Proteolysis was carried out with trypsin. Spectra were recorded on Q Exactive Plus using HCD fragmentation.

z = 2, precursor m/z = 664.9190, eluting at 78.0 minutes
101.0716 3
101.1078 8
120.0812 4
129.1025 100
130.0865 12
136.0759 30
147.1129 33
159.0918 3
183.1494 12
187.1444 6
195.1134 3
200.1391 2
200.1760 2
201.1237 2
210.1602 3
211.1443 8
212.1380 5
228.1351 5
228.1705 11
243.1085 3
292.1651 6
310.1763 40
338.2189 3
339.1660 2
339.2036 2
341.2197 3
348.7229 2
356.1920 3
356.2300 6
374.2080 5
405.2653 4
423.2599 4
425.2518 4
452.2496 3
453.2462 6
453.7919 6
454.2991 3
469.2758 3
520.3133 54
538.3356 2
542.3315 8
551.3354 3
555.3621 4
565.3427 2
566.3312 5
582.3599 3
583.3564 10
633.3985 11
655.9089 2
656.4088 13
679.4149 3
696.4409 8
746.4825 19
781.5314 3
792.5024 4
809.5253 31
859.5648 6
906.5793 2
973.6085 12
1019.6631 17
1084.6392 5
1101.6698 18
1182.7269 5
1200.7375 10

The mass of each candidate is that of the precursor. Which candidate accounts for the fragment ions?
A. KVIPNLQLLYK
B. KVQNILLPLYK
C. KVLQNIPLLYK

Choose B, KVQNILLPLYK. Ion matches (b and y): 11 for A, 22 for B and 16 for C.

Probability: 99%
Fragment matches: 147.1129 y1+ | 310.1763 y2+ | 423.2599 y3+ | 520.3133 y4+ | 633.3985 y5+ | 746.4825 y6+ | 859.5648 y7+ | 973.6085 y8+ | 1101.6698 y9+ | 551.3354 y9++ | 1200.7375 y10+ | 228.1705 b2+ | 356.2300 b3+ | 583.3564 b5+ | 696.4409 b6+ | 348.7229 b6++ | 809.5253 b7+ | 405.2653 b7++ | 906.5793 b8+ | 453.7919 b8++ | 1019.6631 b9+ | 1182.7269 b10+ | 129.1025 y1-H2O+ | 130.0865 y1-NH3+ | 292.1651 y2-H2O+ | 1084.6392 y9-NH3+ | 210.1602 b2-H2O+ | 211.1443 b2-NH3+ | 338.2189 b3-H2O+ | 339.2036 b3-NH3+ | 453.2462 b4-NH3+ | 565.3427 b5-H2O+ | 566.3312 b5-NH3+ | 679.4149 b6-NH3+ | 792.5024 b7-NH3+ | 101.1078 a1+ | 200.1760 a2+ | 555.3621 a5+ | 781.5314 a7+ | 655.9089 p-H2O++ | 656.4088 p-NH3++ | 200.1391 VQ-CO internal | 228.1351 VQ internal | 243.1085 QN internal | 341.2197 NIL internal | 356.1920 QNI internal | 374.2080 PLY internal | 454.2991 NILL internal | 469.2758 QNIL internal | 101.0716 Imm-Q | 136.0759 Imm-Y